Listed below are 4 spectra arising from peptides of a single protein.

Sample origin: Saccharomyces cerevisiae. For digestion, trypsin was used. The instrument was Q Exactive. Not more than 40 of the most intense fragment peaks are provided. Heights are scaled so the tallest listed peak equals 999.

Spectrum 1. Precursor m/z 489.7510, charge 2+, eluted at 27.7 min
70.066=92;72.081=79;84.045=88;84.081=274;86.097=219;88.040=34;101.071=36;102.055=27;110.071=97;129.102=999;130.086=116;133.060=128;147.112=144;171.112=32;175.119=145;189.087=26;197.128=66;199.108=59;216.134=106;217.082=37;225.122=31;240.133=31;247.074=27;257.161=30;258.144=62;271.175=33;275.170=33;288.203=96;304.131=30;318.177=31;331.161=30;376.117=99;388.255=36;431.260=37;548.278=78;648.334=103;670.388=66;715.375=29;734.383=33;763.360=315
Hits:
1. SKDMELQK: 99%
Matched peaks:
84.045	imm. E-H2O
84.081	imm. K-NH3
86.097	imm. L/I
88.040	imm. D
101.071	imm. Q
102.055	imm. E
129.102	y1-H2O
130.086	y1-NH3
147.112	y1
199.108	b2-NH3
216.134	b2
257.161	y2-H2O
258.144	y2-NH3
275.170	y2
331.161	b3
376.117	DME internal
388.255	y3
648.334	y5
763.360	y6

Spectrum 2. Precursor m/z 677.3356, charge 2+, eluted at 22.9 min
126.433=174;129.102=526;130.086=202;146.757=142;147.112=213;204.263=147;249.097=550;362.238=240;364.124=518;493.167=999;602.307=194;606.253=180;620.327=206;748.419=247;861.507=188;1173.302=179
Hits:
1. [-17.0265]-QHDELKEESKK: 99%
Matched peaks:
129.102	y1-H2O
130.086	y1-NH3
147.112	y1
249.097	b2
362.238	y3
364.124	b3
493.167	b4
606.253	b5
620.327	y5
748.419	y6
861.507	y7

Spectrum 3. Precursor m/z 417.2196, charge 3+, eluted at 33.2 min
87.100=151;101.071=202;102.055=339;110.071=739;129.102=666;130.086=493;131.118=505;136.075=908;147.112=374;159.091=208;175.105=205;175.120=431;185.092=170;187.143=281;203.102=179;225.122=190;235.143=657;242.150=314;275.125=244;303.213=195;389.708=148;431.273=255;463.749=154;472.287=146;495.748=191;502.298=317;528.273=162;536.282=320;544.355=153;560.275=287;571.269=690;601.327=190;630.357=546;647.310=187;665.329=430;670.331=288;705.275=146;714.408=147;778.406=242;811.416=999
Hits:
1. LQETLENM[+15.9949]KK: 99%
Matched peaks:
101.071	imm. Q
102.055	imm. E
129.102	y1-H2O
130.086	y1-NH3
147.112	y1
225.122	b2-NH3
242.150	b2
389.708	y6²⁺
472.287	y4-CH4SO
495.748	y8-H2O²⁺
536.282	y4
560.275	y9-NH3²⁺
601.327	y5-CH4SO
647.310	y5-H2O
665.329	y5
714.408	y6-CH4SO
778.406	y6

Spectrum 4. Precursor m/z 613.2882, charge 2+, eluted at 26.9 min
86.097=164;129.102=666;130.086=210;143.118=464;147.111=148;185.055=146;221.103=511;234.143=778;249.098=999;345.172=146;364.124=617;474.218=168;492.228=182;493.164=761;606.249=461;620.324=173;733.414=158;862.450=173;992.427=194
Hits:
1. [-17.0265]-QHDELKEESK: 99%
Matched peaks:
86.097	imm. L/I
129.102	y1-H2O
130.086	y1-NH3
147.111	y1
221.103	a2
234.143	y2
249.098	b2
345.172	y3-H2O
364.124	b3
474.218	y4-H2O
492.228	y4
493.164	b4
606.249	b5
620.324	y5
733.414	y6
862.450	y7
992.427	b8

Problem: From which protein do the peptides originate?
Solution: Myosin-2 (MYO2, P19524).